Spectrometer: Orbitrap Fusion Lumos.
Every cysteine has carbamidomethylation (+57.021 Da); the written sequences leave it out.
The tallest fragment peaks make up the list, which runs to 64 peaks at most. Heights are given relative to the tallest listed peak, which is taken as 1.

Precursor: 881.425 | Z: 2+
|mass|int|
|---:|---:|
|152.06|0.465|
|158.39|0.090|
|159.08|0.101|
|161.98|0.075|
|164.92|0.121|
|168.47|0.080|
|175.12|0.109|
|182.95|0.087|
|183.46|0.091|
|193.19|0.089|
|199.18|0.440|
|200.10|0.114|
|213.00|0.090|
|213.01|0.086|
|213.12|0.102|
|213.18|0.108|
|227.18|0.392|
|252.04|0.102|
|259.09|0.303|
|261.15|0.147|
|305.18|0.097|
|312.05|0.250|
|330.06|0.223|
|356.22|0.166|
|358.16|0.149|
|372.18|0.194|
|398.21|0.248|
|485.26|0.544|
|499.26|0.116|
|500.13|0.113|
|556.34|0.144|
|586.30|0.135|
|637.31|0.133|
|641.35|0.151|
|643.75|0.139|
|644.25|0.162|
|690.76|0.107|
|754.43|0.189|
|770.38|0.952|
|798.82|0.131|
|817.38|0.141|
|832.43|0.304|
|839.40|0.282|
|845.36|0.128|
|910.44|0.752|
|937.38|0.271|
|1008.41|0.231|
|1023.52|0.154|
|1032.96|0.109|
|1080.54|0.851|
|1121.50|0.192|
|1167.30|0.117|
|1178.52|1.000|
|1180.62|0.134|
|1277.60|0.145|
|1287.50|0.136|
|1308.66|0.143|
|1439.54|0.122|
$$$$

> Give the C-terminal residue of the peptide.
Lysine, symbol K.

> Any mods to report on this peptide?
Yes, it bears phosphorylation on S9.

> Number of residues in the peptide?
Residues: 16.

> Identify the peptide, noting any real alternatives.
1. LLEEVGLAS(+79.97)PSSTHNK (98%)

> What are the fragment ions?
199.18 -> a2+; 227.18 -> b2+; 259.09 -> EE internal; 261.15 -> y2+; 356.22 -> b3+; 358.16 -> EEV internal; 372.18 -> LEE internal; 398.21 -> y3+; 485.26 -> b4+; 499.26 -> y4+; 586.30 -> y5+; 641.35 -> b6+; 754.43 -> b7+; 770.38 -> y7+; 832.43 -> prec-H3PO4++; 839.40 -> y8-H3PO4+; 910.44 -> y9-H3PO4+; 937.38 -> y8+; 1008.41 -> y9+; 1023.52 -> y10-H3PO4+; 1080.54 -> y11-H3PO4+; 1121.50 -> y10+; 1178.52 -> y11+; 1308.66 -> y13-H3PO4+

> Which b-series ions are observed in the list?
b2, b3, b4, b6 and b7.

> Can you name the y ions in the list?
y2, y3, y4, y5, y7, y8, y9, y10 and y11.

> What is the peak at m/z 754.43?
At m/z 754.43 the ion is b7+, which denotes the first 7 residues (LLEEVGL), charge 1+.

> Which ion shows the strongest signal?
Identity of m/z 1178.52: y11+ - the last 11 residues (GLASPSSTHNK), charge 1+.